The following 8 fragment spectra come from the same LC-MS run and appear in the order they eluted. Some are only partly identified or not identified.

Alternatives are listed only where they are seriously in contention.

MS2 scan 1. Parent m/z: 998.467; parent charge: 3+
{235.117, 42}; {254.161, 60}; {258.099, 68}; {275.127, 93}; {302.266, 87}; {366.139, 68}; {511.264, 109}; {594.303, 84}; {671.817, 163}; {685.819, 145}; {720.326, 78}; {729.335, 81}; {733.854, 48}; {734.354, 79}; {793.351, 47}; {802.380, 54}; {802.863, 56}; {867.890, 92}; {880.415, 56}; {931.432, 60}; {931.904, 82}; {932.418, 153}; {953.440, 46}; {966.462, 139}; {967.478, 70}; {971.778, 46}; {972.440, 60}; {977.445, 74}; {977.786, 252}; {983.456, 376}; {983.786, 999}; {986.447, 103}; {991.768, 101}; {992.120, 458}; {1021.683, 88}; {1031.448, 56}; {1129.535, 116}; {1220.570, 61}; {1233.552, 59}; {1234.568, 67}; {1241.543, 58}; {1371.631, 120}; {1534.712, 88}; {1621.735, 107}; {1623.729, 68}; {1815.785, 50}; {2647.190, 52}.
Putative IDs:
  RPGAEPGHEGSTGHSYNQYSQ[Deamidated]RYQQR via the M+2 peak | 45%
  RPGAEPGHEGSTGHSYNQYSQRYQQR via the M+3 peak | 15%
  RPGAEPGHEGSTGHSYNQ[Deamidated]YSQRYQQR via the M+2 peak | 15%
  RPGAEPGHEGSTGHSYNQYSQRYQ[Deamidated]QR via the M+2 peak | 10%
Precursor neutral mass: 2992.379 Da (M+2 peak)
Matched peaks for the first candidate: y4 at 594.30; y7 at 966.46; y8 at 1129.54; y10 at 1371.63; y11 at 1534.71; y12 at 1621.74; y14 at 1815.79; b2 at 254.16; b5 at 511.26; b8 at 802.38; b9 at 931.43; b13 at 1233.55; b14++ at 685.82; b15++ at 729.34; b17++ at 867.89; b18++ at 931.90; y12-NH3++ at 802.86; b15-H2O++ at 720.33; parent-H2O+++ at 991.77; parent-NH3+++ at 992.12

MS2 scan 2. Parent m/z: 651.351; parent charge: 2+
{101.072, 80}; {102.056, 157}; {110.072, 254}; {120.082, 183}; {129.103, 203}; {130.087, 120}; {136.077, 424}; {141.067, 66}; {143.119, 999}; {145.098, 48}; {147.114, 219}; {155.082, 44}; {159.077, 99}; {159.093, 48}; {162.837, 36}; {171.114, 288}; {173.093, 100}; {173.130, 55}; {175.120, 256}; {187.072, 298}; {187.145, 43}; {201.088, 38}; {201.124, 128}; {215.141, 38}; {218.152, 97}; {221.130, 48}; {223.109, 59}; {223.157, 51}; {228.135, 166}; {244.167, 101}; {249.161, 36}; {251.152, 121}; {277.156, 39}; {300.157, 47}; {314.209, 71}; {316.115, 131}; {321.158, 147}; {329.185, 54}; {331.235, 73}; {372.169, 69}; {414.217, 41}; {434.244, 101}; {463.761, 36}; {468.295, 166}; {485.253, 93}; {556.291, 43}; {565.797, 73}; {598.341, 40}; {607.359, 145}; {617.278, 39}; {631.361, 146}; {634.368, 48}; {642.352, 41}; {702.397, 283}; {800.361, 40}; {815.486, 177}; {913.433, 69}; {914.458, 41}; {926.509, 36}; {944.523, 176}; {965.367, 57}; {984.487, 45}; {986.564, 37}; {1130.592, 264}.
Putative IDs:
  GIGEEIAYHLAK via the M+1 peak | 99%
Species: Equus caballus | Precursor neutral mass: 1300.687 Da (M+1 peak)
Matched peaks: y1 at 147.11; y2 at 218.15; y3 at 331.24; y4 at 468.30; y5 at 631.36; y6 at 702.40; y7 at 815.49; y8 at 944.52; y10 at 1130.59; y10++ at 565.80; b2 at 171.11; b3 at 228.14; y1-H2O at 129.10; y1-NH3 at 130.09; y2-NH3 at 201.12; y3-NH3 at 314.21; y8-H2O at 926.51; y8-H2O++ at 463.76; a2 at 143.12; internal GE-CO at 159.08; internal GE at 187.07; internal HL-CO at 223.16; internal HL at 251.15; internal IGE at 300.16; internal GEE at 316.12; internal AYH at 372.17; internal YHL at 414.22; internal IAYH at 485.25; imm. E at 102.06; imm. H at 110.07; imm. Y at 136.08

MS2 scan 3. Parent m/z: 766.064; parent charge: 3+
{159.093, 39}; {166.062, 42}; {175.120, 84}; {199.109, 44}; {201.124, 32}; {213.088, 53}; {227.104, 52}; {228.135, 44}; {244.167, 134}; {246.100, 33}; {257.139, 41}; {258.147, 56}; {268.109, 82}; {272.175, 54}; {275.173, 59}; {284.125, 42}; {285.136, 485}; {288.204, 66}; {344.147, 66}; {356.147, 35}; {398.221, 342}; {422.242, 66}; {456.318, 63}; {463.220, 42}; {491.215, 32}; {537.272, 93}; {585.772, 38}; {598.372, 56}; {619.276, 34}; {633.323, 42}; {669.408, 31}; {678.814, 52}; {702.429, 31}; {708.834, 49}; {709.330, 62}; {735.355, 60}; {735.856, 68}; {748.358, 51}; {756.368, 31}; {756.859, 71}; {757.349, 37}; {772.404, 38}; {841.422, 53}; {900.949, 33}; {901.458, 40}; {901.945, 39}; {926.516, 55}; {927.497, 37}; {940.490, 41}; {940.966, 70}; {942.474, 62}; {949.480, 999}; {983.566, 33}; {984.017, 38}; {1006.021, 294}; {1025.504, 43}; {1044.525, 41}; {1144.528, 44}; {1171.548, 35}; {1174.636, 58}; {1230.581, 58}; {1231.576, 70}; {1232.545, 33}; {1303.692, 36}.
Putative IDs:
  FHLPQESSYVSTQYSLRPR via the M+1 peak | 90%
Species: Equus caballus | Precursor neutral mass: 2295.170 Da (M+1 peak)
Matched peaks: y1 at 175.12; y2 at 272.18; y13++ at 772.40; y15++ at 900.95; y16++ at 949.48; y16+++ at 633.32; y17++ at 1006.02; b2 at 285.14; b3 at 398.22; y16-NH3++ at 940.97; b6-NH3 at 735.36; b10-NH3 at 1171.55; a2 at 257.14; internal SL at 201.12; y15++ 13C at 901.46

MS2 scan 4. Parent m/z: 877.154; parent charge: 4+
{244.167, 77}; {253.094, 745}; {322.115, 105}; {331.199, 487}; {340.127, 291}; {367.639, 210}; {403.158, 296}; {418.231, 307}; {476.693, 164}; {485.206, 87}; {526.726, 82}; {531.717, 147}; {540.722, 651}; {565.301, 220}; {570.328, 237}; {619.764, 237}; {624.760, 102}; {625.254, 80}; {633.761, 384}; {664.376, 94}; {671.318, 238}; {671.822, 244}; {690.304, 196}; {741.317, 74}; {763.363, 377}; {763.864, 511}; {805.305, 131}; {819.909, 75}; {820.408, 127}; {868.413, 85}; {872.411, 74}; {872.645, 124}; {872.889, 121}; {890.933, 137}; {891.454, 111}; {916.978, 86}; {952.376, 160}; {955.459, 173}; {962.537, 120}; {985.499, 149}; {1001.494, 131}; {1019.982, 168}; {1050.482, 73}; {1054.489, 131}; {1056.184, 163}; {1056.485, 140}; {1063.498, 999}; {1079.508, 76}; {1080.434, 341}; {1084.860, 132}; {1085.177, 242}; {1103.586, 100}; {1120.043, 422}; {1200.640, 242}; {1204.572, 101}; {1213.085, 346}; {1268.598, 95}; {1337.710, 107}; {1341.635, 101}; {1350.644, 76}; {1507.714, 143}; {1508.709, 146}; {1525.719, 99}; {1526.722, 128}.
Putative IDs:
  DHSPC[Carbamidomethyl]HAFQWLSEENEEAHHTANLVFSPSK via the M+1 peak | 99%
Species: Equus caballus | Precursor neutral mass: 3504.587 Da (M+1 peak)
Matched peaks: y3 at 331.20; y4 at 418.23; y5 at 565.30; y6 at 664.38; y9 at 962.54; y11 at 1200.64; y12 at 1337.71; y16++ at 890.93; y17++ at 955.46; y18++ at 1019.98; y19++ at 1063.50; y20++ at 1120.04; y21++ at 1213.09; y23++ at 1350.64; b2 at 253.09; b3 at 340.13; b6++ at 367.64; b7 at 805.31; b7++ at 403.16; b8 at 952.38; b8++ at 476.69; b9 at 1080.43; b9++ at 540.72; b10++ at 633.76; b11++ at 690.30; y19-H2O++ at 1054.49; y21-NH3++ at 1204.57; y22-NH3++ at 1268.60; y23-H2O++ at 1341.64; b3-H2O at 322.12; b9-H2O++ at 531.72; b10-H2O++ at 624.76; b10-NH3++ at 625.25; parent-NH3++++ at 872.65; internal PC[Carbamidomethyl]HAFQ at 741.32; parent-NH3++++ 13C at 872.89

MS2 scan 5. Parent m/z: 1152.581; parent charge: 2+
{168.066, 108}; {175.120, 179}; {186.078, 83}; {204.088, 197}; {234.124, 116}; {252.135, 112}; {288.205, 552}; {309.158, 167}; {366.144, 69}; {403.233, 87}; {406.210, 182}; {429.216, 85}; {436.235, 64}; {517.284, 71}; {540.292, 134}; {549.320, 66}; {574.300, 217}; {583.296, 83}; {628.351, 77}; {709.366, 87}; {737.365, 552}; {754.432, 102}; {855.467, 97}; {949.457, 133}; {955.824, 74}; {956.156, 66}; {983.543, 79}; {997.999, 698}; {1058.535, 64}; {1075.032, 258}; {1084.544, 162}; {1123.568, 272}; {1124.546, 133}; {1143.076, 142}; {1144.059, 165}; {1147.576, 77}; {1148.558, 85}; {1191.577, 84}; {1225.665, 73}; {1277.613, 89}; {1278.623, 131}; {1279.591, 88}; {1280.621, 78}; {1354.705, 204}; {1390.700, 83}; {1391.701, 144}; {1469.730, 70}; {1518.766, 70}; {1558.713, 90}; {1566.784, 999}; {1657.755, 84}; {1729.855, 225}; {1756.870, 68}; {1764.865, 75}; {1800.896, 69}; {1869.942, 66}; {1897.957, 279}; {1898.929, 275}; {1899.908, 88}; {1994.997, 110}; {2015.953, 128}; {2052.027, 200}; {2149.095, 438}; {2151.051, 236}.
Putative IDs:
  GPPGPPAYPDEELQTTLHDIR via the M+1 peak | 99%
Species: Equus caballus | Precursor neutral mass: 2303.147 Da (M+1 peak)
Matched peaks: y1 at 175.12; y2 at 288.21; y3 at 403.23; y4 at 540.29; y6 at 754.43; y7 at 855.47; y8 at 983.54; y10 at 1225.67; y11 at 1354.71; y12 at 1469.73; y13 at 1566.78; y14 at 1729.86; y15 at 1800.90; y16 at 1897.96; y17 at 1995.00; y17++ at 998.00; y18 at 2052.03; y19 at 2149.10; y19++ at 1075.03; y20++ at 1123.57; b3 at 252.14; b4 at 309.16; b5 at 406.21; b7 at 574.30; b8 at 737.37; b10 at 949.46; b19 at 2015.95; b3-H2O at 234.12; parent-H2O++ at 1143.08; internal PPAY at 429.22; internal PPGPPA at 517.28

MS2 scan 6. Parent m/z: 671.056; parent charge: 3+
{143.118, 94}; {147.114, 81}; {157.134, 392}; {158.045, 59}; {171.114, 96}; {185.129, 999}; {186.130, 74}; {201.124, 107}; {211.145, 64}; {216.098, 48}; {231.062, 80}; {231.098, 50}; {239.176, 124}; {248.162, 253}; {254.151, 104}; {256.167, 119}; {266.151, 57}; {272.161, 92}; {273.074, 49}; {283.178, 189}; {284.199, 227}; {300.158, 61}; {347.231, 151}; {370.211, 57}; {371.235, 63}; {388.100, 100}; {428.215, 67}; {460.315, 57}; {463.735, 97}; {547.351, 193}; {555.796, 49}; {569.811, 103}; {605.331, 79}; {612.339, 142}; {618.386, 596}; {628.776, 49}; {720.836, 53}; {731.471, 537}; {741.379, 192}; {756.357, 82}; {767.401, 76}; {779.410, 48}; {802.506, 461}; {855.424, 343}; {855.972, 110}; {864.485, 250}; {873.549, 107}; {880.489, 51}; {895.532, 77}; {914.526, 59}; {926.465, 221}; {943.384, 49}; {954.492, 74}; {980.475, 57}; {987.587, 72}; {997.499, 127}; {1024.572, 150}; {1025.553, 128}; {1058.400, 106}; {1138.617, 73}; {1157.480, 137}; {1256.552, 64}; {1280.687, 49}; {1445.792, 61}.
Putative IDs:
  IAVPK[Carbamidomethyl]SLEENAAIASLVTK | 70%
Precursor neutral mass: 2010.146 Da
Matched peaks: y1 at 147.11; y2 at 248.16; y3 at 347.23; y4 at 460.32; y5 at 547.35; y6 at 618.39; y7 at 731.47; y8 at 802.51; y9 at 873.55; y10 at 987.59; y14 at 1445.79; y16++ at 864.49; b2 at 185.13; b3 at 284.20; b8 at 895.53; b9 at 1024.57; b10 at 1138.62; b10++ at 569.81; b11++ at 605.33; b12 at 1280.69; y16-NH3++ at 855.97; a2 at 157.13; internal AV-CO at 143.12; internal AV at 171.11; internal SL at 201.12; internal IAS-H2O at 254.15; internal AAI at 256.17; internal IAS at 272.16; internal PK[Carbamidomethyl] at 283.18; internal PK[Carbamidomethyl]S at 370.21; internal PK[Carbamidomethyl]SLE at 612.34; internal PK[Carbamidomethyl]SLEE at 741.38

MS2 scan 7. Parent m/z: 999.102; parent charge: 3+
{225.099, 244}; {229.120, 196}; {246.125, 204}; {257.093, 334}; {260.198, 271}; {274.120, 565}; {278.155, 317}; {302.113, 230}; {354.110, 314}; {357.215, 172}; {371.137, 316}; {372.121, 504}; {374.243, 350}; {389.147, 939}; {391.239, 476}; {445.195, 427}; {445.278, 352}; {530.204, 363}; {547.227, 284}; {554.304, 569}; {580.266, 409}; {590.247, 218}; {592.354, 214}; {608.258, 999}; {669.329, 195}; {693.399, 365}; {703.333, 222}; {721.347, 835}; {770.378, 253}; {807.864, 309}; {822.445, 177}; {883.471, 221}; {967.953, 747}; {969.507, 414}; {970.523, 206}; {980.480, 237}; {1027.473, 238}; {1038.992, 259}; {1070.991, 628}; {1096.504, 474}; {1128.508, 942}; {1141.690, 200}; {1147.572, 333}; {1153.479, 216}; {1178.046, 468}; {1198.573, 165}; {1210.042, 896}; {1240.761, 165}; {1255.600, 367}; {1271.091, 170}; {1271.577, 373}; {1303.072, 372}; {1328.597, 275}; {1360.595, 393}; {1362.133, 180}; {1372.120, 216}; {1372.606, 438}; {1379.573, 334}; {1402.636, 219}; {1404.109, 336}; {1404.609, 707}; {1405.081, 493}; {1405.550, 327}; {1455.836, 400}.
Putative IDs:
  WSDWYDSGRPEPDM[Oxidation]GGGDFETFANLK via the M+2 peak | 95%
  WSDWYDSGRPEP[Oxidation]DMGGGDFETFANLK via the M+2 peak | 5%
Species: Equus caballus | Precursor neutral mass: 2994.284 Da (M+2 peak)
Matched peaks for the first candidate: y2 at 260.20; y3 at 374.24; y4 at 445.28; y5 at 592.35; y6 at 693.40; y7 at 822.45; y8 at 969.51; y11 at 1198.57; y12 at 1255.60; y13 at 1402.64; y15++ at 807.86; y19++ at 1027.47; y20++ at 1070.99; y21++ at 1128.51; y22++ at 1210.04; y23++ at 1303.07; y24++ at 1360.60; y25++ at 1404.11; b2 at 274.12; b3 at 389.15; b9 at 1153.48; b11 at 1379.57; y3-NH3 at 357.22; y20-CH4SO++ at 1038.99; y21-CH4SO++ at 1096.50; y24-CH4SO++ at 1328.60; b3-H2O at 371.14; a2 at 246.13; internal DW at 302.11; y25++ 13C at 1404.61

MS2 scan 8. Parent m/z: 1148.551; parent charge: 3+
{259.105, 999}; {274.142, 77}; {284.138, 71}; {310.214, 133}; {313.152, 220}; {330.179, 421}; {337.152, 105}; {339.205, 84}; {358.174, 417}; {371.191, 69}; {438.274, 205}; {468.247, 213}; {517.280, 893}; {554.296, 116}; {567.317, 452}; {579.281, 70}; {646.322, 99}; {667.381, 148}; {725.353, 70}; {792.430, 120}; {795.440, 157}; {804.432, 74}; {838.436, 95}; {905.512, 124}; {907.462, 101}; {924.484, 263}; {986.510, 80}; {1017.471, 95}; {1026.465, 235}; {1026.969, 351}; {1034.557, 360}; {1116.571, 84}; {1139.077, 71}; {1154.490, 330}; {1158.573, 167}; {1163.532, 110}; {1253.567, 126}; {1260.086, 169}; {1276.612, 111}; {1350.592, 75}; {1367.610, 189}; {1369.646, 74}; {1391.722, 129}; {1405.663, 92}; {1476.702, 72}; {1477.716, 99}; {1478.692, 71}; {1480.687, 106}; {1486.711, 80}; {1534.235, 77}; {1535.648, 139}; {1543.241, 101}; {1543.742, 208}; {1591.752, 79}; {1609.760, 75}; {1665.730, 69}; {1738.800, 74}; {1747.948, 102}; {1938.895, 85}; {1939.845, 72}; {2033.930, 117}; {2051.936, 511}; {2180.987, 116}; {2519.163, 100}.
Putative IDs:
  KADYQVVDDEIEANLEEINVSEDDIEDGFK via the M+2 peak | 70%
  KADYQVVDDEIEAN[Deamidated]LEEINVSEDDIEDGFK via the M+1 peak | 15%
Species: Equus caballus | Precursor neutral mass: 3442.631 Da (M+2 peak)
Matched peaks for the first candidate: y10 at 1154.49; y11 at 1253.57; y12 at 1367.61; y13 at 1480.69; b7 at 804.43; b10 at 1163.53; b11 at 1276.61; b12 at 1405.66; b13 at 1476.70; y12-NH3 at 1350.59; b9-NH3 at 1017.47; b13 13C at 1477.72

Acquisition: Source organism: Equus caballus. The study asks how the protein composition of airway mucus changes in equine asthma. Mucus was isolated from bronchoalveolar lavage fluid of healthy horses and of horses with mild to moderate or severe asthma, mostly in technical triplicate, and quantified by label-free proteomics. Experimental condition: material: airway mucus from bronchoalveolar lavage fluid; extract: Alcian Blue precipitated mucus pellet, FASP tryptic digest. Protein digestion was performed with trypsin. The instrument in this experiment was Q Exactive HF; ions were fragmented by HCD.